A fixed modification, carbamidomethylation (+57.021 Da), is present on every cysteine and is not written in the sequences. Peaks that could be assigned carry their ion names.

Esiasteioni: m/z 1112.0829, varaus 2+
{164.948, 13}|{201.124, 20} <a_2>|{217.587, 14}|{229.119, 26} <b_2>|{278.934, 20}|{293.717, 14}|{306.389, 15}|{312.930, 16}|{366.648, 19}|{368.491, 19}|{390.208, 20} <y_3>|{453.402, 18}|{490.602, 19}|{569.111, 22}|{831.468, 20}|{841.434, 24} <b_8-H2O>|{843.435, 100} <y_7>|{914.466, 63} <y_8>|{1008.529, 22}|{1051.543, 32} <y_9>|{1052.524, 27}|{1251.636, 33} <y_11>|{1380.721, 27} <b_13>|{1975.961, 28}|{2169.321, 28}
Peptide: DLLTTSDIISIHAPLNENTR (prob. 90%)
Elemental formula: C95H159N27O34 | Intensity explained: 52% | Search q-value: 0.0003 | Protein match: D-3-phosphoglycerate dehydrogenase (A0A6F8E8B2) | Location: 195-214 | Organism: Helicobacter pylori | Observed mass: 2222.151 Da

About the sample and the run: Protein cleavage by trypsin.